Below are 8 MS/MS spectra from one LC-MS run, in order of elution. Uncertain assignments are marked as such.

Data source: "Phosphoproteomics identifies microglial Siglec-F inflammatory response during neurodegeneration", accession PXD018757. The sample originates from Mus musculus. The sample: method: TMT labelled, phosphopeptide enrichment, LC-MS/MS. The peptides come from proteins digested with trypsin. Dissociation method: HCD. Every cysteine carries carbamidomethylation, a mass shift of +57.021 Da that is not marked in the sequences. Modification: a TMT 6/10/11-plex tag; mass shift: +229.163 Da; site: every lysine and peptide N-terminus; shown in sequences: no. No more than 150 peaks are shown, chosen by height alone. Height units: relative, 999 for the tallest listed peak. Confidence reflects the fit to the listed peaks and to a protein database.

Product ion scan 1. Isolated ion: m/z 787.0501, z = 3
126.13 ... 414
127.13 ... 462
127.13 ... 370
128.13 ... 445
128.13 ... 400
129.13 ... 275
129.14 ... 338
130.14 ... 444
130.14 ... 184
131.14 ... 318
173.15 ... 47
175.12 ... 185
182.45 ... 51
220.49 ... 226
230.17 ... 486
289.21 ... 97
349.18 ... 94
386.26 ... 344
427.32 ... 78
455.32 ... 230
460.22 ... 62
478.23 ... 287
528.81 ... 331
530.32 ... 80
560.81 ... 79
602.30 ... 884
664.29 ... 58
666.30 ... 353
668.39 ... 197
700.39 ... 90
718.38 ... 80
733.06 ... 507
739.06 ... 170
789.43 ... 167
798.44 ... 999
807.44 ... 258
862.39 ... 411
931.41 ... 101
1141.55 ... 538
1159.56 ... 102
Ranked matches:
1. SM[Oxidation]SDPKPLS[Phospho]PTADESSR [99%]
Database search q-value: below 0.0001 | Organism: Mus musculus
Fragment matches: y1 +R 175.12, y3 +SS 349.18, y4 +E 478.23, y6 +AD 664.29, y8 +PT 862.39, b4 666.30, b6^2 +PK 560.81, y4-18 460.22, y9-98 931.41, y11-98 1141.55, y13-98^2 798.44, b4-64 602.30, b9-98^2 700.39, a1 289.21, internal-PK-28 427.32, internal-PK 455.32, intact tag 230.17, reporter ion 126.13, reporter ion 127.13, reporter ion 127.13, reporter ion 128.13, reporter ion 128.13, reporter ion 129.13, reporter ion 129.14, reporter ion 130.14, reporter ion 130.14, reporter ion 131.14

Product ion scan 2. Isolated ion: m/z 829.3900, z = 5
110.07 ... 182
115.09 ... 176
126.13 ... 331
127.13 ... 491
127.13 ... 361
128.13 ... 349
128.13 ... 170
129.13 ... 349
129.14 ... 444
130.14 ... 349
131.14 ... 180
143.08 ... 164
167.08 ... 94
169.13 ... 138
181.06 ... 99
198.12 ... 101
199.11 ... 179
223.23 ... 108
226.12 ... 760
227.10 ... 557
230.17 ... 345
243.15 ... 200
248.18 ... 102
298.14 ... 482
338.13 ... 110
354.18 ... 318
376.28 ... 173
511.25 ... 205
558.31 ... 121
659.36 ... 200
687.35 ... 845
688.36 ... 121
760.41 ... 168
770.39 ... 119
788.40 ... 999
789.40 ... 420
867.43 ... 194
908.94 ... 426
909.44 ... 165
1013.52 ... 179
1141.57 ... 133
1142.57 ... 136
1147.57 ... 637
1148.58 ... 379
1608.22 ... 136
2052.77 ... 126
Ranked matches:
1. AQEETPQQPEAAAAVTT[Phospho]PVT[Phospho]PAGHSHPETNSNEK [60%]
2. AQEETPQQPEAAAAVT[Phospho]TPVT[Phospho]PAGHSHPETNSNEK [15%]
3. AQEETPQQPEAAAAVTT[Phospho]PVTPAGHS[Phospho]HPETNSNEK [5%]
The peaks do not settle the modification site.
Organism: Mus musculus
Fragment matches (best match): y1 +K 376.28, y8 1147.57, y14^2 867.43, b3 +AQE 558.31, b4 +E 687.35, b5 +T 788.40, b7 +PQ 1013.52, b8 +Q 1141.57, y15-98^2 908.94, b5-18 770.39, a4 659.36, a5 760.41, internal-AA-28 115.09, internal-AA 143.08, internal-PQ-28 198.12, internal-TP 199.11, internal-PQ 226.12, internal-PE 227.10, internal-PEA 298.14, internal-PQQ 354.18, internal-PEAAAA 511.25, imm(H) 110.07, intact tag 230.17, reporter ion 126.13, reporter ion 127.13, reporter ion 127.13, reporter ion 128.13, reporter ion 128.13, reporter ion 129.13, reporter ion 129.14, reporter ion 130.14, reporter ion 131.14, b4 isotope 688.36, b5 isotope 789.40, y15-98^2 isotope 909.44, b8 isotope 1142.57, y8 isotope 1148.58

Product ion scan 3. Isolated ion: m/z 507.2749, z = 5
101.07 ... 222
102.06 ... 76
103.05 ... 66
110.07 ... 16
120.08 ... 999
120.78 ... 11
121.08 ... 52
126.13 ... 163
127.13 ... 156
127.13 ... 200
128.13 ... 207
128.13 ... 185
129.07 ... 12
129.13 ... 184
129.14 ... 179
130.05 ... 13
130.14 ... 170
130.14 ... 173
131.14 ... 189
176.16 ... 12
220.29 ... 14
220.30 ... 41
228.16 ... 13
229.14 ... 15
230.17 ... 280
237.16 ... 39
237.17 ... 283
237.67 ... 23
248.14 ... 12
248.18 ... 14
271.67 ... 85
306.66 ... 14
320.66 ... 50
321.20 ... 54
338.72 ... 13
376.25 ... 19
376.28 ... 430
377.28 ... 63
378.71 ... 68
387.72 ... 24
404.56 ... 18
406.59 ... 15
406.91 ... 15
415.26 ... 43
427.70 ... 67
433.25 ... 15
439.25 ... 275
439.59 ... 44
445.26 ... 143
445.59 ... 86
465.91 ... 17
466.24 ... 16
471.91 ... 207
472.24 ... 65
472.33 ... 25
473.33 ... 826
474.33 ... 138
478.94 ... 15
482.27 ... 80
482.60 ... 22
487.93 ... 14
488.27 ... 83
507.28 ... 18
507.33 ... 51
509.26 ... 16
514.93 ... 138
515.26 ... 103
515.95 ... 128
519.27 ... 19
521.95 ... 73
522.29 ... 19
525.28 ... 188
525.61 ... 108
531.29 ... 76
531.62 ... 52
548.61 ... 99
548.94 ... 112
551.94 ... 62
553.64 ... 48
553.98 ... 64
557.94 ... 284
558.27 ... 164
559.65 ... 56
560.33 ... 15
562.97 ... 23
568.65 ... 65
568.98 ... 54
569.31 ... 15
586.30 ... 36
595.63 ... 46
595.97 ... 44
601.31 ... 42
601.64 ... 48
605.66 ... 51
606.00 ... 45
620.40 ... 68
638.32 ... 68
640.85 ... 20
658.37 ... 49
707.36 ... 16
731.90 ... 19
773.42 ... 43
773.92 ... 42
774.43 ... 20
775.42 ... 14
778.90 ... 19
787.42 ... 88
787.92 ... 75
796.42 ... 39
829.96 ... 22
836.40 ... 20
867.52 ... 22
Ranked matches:
1. SRS[Phospho]VDKSDEELQFPK [75%]
2. S[Phospho]RSVDKSDEELQFPK [25%]
The peaks do not settle the modification site.
Organism: Mus musculus
Fragment matches (best match): y1 +K 376.28, y2 +P 473.33, y2^2 237.17, y3 +F 620.40, b2^2 +SR 237.16, b3^2 +S[Phospho] 320.66, b5^2 +VD 427.70, b6^3 +K 404.56, b8^2 +SD 707.36, b8^3 471.91, b9^3 +E 514.93, b10^2 +E 836.40, b10^3 557.94, b11^3 +L 595.63, b12^3 +Q 638.32, b3-98^2 271.67, b4-98^2 321.20, b5-98^2 378.71, b7-18^2 640.85, b8-98^2 658.37, b10-98^2 787.42, internal-DKS 560.33, imm(Q) 101.07, imm(E) 102.06, imm(F) 120.08, intact tag 230.17, reporter ion 126.13, reporter ion 127.13, reporter ion 127.13, reporter ion 128.13, reporter ion 128.13, reporter ion 129.13, reporter ion 129.14, reporter ion 130.14, reporter ion 130.14, reporter ion 131.14, imm(F) isotope 121.08, y2^2 isotope 237.67, y1 isotope 377.28, b8^3 isotope 472.24, y2 isotope 474.33, b9^3 isotope 515.26, b10^3 isotope 558.27, b11^3 isotope 595.97, b10-98^2 isotope 787.92

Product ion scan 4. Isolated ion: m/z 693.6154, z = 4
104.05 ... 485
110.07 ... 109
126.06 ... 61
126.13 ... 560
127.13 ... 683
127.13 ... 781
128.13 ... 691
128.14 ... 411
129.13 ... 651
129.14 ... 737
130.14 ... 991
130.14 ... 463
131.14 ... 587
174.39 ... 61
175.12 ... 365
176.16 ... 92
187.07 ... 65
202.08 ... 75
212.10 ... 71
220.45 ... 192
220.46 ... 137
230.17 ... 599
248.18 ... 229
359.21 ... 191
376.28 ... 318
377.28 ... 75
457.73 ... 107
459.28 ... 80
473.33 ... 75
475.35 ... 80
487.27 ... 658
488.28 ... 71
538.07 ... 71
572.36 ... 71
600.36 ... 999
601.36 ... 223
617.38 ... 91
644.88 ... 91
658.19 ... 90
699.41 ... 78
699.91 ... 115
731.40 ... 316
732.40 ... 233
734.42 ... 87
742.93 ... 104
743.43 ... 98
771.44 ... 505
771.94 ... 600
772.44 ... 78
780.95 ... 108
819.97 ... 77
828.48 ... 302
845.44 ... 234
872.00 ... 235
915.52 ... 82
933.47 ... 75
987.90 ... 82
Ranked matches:
1. EQLMNSSLGSGTASLRS[Phospho]NPKR [30%]
2. EQLMNSSLGSGTAS[Phospho]LRSNPKR [30%]
3. EQLMNSSLGSGT[Phospho]ASLRSNPKR [25%]
4. EQLMNSSLGS[Phospho]GTASLRSNPKR [5%]
The peaks do not settle the modification site.
Organism: Mus musculus
Fragment matches (best match): y1 +R 175.12, b1 +E 359.21, b2 +Q 487.27, b3 +L 600.36, b4 +M 731.40, b5 +N 845.44, y11-98^2 699.41, y12-98^2 742.93, y13-98^2 771.44, a2 459.28, a3 572.36, internal-NS 202.08, internal-NP 212.10, imm(M) 104.05, intact tag 230.17, reporter ion 126.13, reporter ion 127.13, reporter ion 127.13, reporter ion 128.13, reporter ion 128.14, reporter ion 129.13, reporter ion 129.14, reporter ion 130.14, reporter ion 130.14, reporter ion 131.14, b2 isotope 488.28, b3 isotope 601.36, y11-98^2 isotope 699.91, b4 isotope 732.40, y12-98^2 isotope 743.43, y13-98^2 isotope 771.94, y13-98^2 2nd isotope 772.44

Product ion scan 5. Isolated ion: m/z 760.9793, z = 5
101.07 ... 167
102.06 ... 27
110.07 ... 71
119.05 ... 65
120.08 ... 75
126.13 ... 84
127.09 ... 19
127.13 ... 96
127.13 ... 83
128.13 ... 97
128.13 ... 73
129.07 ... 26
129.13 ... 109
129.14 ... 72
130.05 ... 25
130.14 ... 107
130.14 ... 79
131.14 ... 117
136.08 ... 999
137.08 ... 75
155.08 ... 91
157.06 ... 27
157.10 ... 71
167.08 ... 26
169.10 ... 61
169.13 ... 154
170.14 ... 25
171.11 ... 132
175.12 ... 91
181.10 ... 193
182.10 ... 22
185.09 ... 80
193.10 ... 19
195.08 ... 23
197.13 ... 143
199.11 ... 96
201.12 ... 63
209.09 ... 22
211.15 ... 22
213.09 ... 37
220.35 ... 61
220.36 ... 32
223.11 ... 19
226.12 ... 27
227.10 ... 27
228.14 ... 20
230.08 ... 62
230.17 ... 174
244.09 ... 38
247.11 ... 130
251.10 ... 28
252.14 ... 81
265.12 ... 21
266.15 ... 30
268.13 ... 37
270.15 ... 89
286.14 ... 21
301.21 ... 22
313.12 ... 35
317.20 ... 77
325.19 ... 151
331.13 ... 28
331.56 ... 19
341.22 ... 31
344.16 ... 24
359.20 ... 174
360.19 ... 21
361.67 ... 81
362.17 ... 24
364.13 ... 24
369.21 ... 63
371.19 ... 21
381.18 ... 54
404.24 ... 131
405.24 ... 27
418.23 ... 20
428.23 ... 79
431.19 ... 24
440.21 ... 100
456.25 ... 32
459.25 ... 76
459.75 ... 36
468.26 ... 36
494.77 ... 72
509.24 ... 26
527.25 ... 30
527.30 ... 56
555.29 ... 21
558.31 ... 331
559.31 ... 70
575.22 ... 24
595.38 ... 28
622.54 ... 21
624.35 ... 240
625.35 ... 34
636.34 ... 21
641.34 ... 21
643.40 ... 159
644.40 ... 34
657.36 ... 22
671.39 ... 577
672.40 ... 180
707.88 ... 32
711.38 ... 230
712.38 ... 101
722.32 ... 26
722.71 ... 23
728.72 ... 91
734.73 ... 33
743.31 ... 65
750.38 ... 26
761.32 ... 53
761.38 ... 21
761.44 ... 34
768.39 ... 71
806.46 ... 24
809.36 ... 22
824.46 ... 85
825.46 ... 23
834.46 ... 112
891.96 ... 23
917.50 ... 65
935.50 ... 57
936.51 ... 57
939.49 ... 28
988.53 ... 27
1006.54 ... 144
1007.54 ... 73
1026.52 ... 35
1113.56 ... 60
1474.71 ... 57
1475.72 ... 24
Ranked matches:
1. SSPGLYTAPVQDSLQPTAVSPTYSSDISPVS[Phospho]PSR [99%]
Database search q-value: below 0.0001 | Organism: Mus musculus
Fragment matches: y1 +R 175.12, y3 +PS 359.20, y6 +PVS[Phospho] 722.32, y6^2 361.67, y7 +S 809.36, b1 +S 317.20, b2 +S 404.24, b4 +PG 558.31, b5 +L 671.39, b6 +Y 834.46, b7 +T 935.50, b8 +A 1006.54, y4-98 428.23, y5-98 527.30, y6-98 624.35, y7-98 711.38, y8-98 824.46, y9-98 939.49, y10-98 1026.52, y11-98 1113.56, y14-98 1474.71, b7-18 917.50, b8-18 988.53, a5 643.40, a6 806.46, internal-PG-28 127.09, internal-PG 155.08, internal-SP-28 157.10, internal-SP-18 167.08, internal-AP 169.10, internal-PV-28 169.13, internal-GL 171.11, internal-PT-18 181.10, internal-SP 185.09, internal-PV 197.13, internal-PT 199.11, internal-SL 201.12, internal-YS-28 223.11, internal-QP 226.12, internal-VQ 228.14, internal-QD 244.09, internal-YT-18 247.11, internal-YS 251.10, internal-TAP-18 252.14, internal-YT 265.12, internal-SPT-18 268.13, internal-TAP 270.15, internal-SPT 286.14, internal-QDS-18 313.12, internal-PVQ 325.19, internal-QDS 331.13, internal-PTY-18 344.16, internal-PTY 362.17, internal-PVS[Phospho] 364.13, internal-TAPV 369.21, internal-PVQD 440.21, internal-PTAVS 456.25, internal-PVQDS 527.25, imm(Q) 101.07, imm(Y) 136.08, intact tag 230.17, reporter ion 126.13, reporter ion 127.13, reporter ion 127.13, reporter ion 128.13, reporter ion 128.13, reporter ion 129.13, reporter ion 129.14, reporter ion 130.14, reporter ion 130.14, reporter ion 131.14, imm(Y) isotope 137.08, internal-PV-28 isotope 170.14, internal-PT-18 isotope 182.10, b2 isotope 405.24, b4 isotope 559.31, y6-98 isotope 625.35, a5 isotope 644.40, b5 isotope 672.40, y7-98 isotope 712.38, y8-98 isotope 825.46, b7 isotope 936.51, b8 isotope 1007.54, y14-98 isotope 1475.72

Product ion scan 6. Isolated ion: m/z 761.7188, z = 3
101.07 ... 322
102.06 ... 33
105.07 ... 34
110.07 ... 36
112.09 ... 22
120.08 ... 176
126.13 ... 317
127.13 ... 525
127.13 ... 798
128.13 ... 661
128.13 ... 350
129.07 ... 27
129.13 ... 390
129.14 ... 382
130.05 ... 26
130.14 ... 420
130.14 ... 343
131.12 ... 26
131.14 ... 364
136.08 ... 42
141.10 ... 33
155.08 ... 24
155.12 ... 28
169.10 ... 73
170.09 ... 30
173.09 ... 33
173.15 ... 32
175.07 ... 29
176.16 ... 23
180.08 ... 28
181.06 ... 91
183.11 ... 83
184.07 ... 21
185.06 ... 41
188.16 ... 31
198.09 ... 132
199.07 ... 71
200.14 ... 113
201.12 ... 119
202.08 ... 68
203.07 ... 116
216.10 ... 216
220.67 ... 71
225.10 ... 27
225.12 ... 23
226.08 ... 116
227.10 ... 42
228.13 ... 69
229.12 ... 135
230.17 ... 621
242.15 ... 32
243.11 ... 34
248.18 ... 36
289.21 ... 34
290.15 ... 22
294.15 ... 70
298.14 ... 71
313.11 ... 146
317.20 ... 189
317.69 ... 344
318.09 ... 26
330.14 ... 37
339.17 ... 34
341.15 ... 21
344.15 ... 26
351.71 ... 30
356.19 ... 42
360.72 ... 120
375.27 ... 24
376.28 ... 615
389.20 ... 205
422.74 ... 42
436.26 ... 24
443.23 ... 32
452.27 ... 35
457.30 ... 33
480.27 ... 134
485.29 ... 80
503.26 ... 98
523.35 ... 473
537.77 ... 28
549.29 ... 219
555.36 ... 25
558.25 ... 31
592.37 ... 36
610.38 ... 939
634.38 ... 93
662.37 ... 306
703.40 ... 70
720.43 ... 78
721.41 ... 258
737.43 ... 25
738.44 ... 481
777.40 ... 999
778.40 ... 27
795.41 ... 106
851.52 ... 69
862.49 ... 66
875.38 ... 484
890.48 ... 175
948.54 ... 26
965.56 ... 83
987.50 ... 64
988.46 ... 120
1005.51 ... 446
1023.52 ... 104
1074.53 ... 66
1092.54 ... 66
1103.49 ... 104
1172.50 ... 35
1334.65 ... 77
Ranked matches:
1. SYS[Phospho]LDLDSQNLQSFK [99%]
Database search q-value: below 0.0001 | Organism: Mus musculus
Fragment matches: y1 +K 376.28, y2 +F 523.35, y3 +S 610.38, y4 +Q 738.44, y5 +L 851.52, y6 +N 965.56, b1 +S 317.20, b2 +Y 480.27, b5 +S[Phospho]LD 875.38, b6 +L 988.46, b7 +D 1103.49, y3-18 592.37, y4-18 720.43, y4-17 721.41, y4-18^2 360.72, y6-17 948.54, b3-98 549.29, b4-98 662.37, b5-98 777.40, b6-98 890.48, b7-98 1005.51, b8-98 1092.54, b8-18 1172.50, b10-98 1334.65, a1 289.21, a2 452.27, internal-DS-28 175.07, internal-DS-18 185.06, internal-SQ-18 198.09, internal-NL-28 200.14, internal-LD-28 201.12, internal-DS 203.07, internal-SQ 216.10, internal-NL 228.13, internal-LD 229.12, internal-LQ 242.15, internal-QN 243.11, internal-SQN 330.14, internal-DLD 344.15, internal-QNL 356.19, internal-SQNL 443.23, imm(Q) 101.07, imm(F) 120.08, imm(Y) 136.08, intact tag 230.17, reporter ion 126.13, reporter ion 127.13, reporter ion 127.13, reporter ion 128.13, reporter ion 128.13, reporter ion 129.13, reporter ion 129.14, reporter ion 130.14, reporter ion 130.14, reporter ion 131.14, b5-98 isotope 778.40

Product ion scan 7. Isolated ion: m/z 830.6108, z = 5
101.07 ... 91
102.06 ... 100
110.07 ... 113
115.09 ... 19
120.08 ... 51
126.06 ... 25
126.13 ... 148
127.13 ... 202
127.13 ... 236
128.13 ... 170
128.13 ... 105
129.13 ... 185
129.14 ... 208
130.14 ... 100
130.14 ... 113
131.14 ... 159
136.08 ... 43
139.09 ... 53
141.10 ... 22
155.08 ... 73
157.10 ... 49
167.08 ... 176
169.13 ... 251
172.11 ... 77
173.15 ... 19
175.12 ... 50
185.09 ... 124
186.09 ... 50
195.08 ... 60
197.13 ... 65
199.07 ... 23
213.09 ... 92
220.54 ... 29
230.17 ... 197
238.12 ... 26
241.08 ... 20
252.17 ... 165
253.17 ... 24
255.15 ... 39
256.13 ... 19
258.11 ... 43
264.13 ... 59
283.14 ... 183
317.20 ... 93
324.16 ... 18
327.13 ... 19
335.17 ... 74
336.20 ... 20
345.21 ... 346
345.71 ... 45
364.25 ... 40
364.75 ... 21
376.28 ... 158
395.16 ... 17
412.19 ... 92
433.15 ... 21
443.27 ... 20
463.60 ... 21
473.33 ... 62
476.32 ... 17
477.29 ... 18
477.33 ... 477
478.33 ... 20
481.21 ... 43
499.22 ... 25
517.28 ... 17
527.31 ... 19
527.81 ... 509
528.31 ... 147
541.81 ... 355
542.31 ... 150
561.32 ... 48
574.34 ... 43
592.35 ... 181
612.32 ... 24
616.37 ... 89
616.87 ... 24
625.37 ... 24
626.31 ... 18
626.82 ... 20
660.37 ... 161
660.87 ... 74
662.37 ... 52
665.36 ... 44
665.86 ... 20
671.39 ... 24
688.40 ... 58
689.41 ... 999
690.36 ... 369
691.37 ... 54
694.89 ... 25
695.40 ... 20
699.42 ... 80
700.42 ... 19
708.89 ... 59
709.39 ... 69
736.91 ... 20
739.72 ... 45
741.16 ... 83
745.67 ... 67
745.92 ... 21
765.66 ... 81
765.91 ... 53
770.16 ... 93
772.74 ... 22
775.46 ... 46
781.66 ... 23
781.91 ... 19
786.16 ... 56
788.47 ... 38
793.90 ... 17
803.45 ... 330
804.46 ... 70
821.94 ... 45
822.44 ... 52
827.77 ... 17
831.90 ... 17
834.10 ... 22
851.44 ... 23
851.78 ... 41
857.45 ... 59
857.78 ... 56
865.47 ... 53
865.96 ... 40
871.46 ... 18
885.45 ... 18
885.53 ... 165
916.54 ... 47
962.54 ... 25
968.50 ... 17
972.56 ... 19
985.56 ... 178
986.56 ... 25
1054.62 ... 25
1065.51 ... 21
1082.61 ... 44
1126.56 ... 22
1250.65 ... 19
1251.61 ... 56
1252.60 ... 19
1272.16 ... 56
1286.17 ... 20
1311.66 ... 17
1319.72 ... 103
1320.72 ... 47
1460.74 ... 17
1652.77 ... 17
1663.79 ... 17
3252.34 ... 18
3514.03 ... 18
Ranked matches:
1. SPFEIIS[Phospho]PPAS[Phospho]PPEMTGQRVPSAPGQESPVPDTK [45%]
2. SPFEIIS[Phospho]PPASPPEMTGQRVPSAPGQES[Phospho]PVPDTK [35%]
3. SPFEIIS[Phospho]PPASPPEMTGQRVPS[Phospho]APGQESPVPDTK [5%]
The peaks do not settle the modification site.
Organism: Mus musculus
Fragment matches (best match): y1 +K 376.28, y2 +T 477.33, y3 +D 592.35, y4 +P 689.41, y4^2 345.21, y5 +V 788.47, y6 +P 885.53, y6^2 443.27, y7 +S 972.56, b1 +S 317.20, b3 +PF 561.32, b4 +E 690.36, b5 +I 803.45, b6 +I 916.54, y3-18 574.34, y4-18 671.39, y4-18^2 336.20, b7-98 985.56, b8-98 1082.61, a4 662.37, a5 775.46, internal-PSA-18 238.12, internal-PSA 256.13, internal-PGQ 283.14, internal-PPE 324.16, internal-PGQE 412.19, internal-S[Phospho]PPA 433.15, internal-PGQES 499.22, imm(Q) 101.07, imm(E) 102.06, imm(F) 120.08, intact tag 230.17, reporter ion 126.13, reporter ion 127.13, reporter ion 127.13, reporter ion 128.13, reporter ion 128.13, reporter ion 129.13, reporter ion 129.14, reporter ion 130.14, reporter ion 130.14, reporter ion 131.14, y4^2 isotope 345.71, y2 isotope 478.33, b4 isotope 691.37, b5 isotope 804.46, b7-98 isotope 986.56

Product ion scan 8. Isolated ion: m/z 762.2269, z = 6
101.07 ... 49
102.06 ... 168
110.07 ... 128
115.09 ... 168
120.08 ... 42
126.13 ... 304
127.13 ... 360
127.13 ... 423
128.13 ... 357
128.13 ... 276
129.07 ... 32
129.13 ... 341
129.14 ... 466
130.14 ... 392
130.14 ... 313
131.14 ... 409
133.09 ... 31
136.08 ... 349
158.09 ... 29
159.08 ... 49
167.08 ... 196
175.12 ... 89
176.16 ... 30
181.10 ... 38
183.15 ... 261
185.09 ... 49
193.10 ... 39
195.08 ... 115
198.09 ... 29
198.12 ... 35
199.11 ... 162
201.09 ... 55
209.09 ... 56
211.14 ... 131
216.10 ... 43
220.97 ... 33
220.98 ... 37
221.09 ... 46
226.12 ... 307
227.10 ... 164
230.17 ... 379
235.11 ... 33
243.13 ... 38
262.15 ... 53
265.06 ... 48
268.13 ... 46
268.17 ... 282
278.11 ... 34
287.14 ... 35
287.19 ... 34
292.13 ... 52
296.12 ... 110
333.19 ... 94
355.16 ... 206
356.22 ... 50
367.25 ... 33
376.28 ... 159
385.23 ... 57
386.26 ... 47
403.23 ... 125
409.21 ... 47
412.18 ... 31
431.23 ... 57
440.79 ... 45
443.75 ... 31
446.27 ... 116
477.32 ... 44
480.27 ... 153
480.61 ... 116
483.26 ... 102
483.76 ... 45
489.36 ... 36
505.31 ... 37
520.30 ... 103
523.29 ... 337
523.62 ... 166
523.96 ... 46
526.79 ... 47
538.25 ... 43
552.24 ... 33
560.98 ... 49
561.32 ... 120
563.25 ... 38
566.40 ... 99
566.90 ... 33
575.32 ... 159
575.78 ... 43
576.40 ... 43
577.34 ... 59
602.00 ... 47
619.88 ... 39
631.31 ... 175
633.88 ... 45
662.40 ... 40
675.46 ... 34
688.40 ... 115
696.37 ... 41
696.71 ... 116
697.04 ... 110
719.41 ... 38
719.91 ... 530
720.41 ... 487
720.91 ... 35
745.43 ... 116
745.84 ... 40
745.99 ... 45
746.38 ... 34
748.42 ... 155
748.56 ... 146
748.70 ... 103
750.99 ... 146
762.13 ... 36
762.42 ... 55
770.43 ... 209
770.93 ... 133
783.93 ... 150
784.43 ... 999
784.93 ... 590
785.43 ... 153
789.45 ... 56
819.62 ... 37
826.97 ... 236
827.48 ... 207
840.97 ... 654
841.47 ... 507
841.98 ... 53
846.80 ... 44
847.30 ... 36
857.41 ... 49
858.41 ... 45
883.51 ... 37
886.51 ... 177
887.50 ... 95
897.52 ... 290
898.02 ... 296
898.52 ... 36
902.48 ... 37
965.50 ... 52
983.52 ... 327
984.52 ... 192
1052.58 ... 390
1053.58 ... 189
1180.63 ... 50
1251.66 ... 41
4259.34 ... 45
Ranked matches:
1. GVHKEGSLGDELLPLGYAEPEPQEGASAGAPS[Phospho]PTLELASR [99%]
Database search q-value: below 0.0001 | Organism: Mus musculus
Fragment matches: y1 +R 175.12, y2 +S 262.15, y3 +A 333.19, y4 +L 446.27, y5 +E 575.32, y6 +L 688.40, y7 +T 789.45, y8 +P 886.51, y8^2 443.75, y10^2 +PS[Phospho] 575.78, b1 +G 287.19, b2 +V 386.26, b4^2 +HK 440.79, b5^2 +E 505.31, b6^3 +G 356.22, b7^2 +S 577.34, b7^3 385.23, b8^2 +L 633.88, b9^2 +G 662.40, b10^2 +D 719.91, b10^3 480.27, b11^2 +E 784.43, b11^3 523.29, b12^2 +L 840.97, b12^3 560.98, b13^2 +L 897.52, y1-17 158.09, y10-98 1052.58, y10-98^2 526.79, y12-98 1180.63, internal-GA 129.07, internal-AS 159.08, internal-PT-18 181.10, internal-LP-28 183.15, internal-GY-28 193.10, internal-GAS-18 198.09, internal-PQ-28 198.12, internal-PT 199.11, internal-AE 201.09, internal-EP-18 209.09, internal-LP 211.14, internal-GAS 216.10, internal-GY 221.09, internal-PQ 226.12, internal-EP 227.10, internal-YA 235.11, internal-EL 243.13, internal-PS[Phospho] 265.06, internal-PLG 268.17, internal-GASA 287.14, internal-GYA 292.13, internal-EPQ 355.16, internal-PQEG 412.18, internal-PLGY 431.23, internal-PLGYAE 631.31, imm(Q) 101.07, imm(E) 102.06, imm(H) 110.07, imm(Y) 136.08, intact tag 230.17, reporter ion 126.13, reporter ion 127.13, reporter ion 127.13, reporter ion 128.13, reporter ion 128.13, reporter ion 129.13, reporter ion 129.14, reporter ion 130.14, reporter ion 130.14, reporter ion 131.14, b10^3 isotope 480.61, b11^3 isotope 523.62, b11^3 2nd isotope 523.96, b10^2 isotope 720.41, b10^2 2nd isotope 720.91, b11^2 isotope 784.93, b11^2 2nd isotope 785.43, b12^2 isotope 841.47, b12^2 2nd isotope 841.98, y8 isotope 887.50, b13^2 isotope 898.02, b13^2 2nd isotope 898.52, y10-98 isotope 1053.58